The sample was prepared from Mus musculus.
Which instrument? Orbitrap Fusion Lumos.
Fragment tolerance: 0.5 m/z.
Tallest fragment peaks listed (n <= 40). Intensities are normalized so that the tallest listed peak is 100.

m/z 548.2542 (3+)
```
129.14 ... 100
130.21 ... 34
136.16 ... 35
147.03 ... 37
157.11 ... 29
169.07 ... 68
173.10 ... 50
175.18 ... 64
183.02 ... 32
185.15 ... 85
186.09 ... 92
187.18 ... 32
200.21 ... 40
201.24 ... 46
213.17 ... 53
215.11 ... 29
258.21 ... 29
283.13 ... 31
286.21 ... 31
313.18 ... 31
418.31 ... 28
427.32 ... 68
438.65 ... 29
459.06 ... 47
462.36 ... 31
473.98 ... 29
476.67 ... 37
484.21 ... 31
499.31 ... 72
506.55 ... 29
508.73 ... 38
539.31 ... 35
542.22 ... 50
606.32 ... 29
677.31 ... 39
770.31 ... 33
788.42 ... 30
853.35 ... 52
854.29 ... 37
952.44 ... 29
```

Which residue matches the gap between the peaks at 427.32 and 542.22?
Between the peaks lies a gap of 114.90, matching aspartate (D), for which the residue mass is 115.03.

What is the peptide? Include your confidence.
GQEAGALVM[Oxidation]EVDHDR (confident, 99%)

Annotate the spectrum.
  157.11 y1-18
  169.07 b2-17
  175.18 y1
  186.09 b2
  427.32 y3
  459.06 y7^2
  508.73 y8^2
  542.22 y4
  677.31 b13^2
  770.31 y6

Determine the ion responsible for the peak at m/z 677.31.
m/z 677.31: b13^2, the first 13 residues (GQEAGALVMEVDH), charge 2+.

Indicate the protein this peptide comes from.
Ankyrin repeat domain-containing protein 13D (Ankrd13d, Q6PD24), residues 179 to 193.

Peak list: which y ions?
y1, y3, y4, y6, y7 and y8.